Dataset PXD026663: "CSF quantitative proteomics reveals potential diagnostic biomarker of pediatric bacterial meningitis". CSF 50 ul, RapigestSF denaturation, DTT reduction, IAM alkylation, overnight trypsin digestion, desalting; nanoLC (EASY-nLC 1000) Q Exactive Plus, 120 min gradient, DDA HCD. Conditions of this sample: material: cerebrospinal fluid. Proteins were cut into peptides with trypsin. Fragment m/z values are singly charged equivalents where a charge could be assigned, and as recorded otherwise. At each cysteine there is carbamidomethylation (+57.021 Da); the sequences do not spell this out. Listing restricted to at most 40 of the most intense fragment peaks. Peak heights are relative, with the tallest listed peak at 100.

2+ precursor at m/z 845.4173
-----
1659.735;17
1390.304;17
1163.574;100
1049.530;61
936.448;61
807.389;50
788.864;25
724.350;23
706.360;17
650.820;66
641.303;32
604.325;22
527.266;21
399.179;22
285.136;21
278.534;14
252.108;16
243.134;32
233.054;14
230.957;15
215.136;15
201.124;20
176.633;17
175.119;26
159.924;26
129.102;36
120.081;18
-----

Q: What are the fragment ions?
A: y1 +R = 175.119; y6 = 706.360; y8 +ET = 936.448; y9 +I = 1049.530; y10 +N = 1163.574; y11 2+ +H = 650.820; y12 2+ +F = 724.350; y13 2+ +E = 788.864; b2 +LE = 243.134; b4 +FH = 527.266; b5 +N = 641.303; a2 = 215.136; internal-HN = 252.108; internal-FH = 285.136; internal-FHN = 399.179; imm. F = 120.081

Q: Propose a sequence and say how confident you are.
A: LEFHNIETGIMTER (prob. 99%)

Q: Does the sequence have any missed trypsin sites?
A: Count: 0.

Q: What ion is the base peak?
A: The ion observed at m/z 1163.574 is y10. It represents the last 10 residues (NIETGIMTER), charge 1+.

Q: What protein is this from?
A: Neurexin-2 (NRXN2, Q9P2S2), residues 855 to 868.

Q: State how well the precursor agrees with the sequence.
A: The theoretical value, m/z 845.4169, yields a relative error of +0.5 ppm.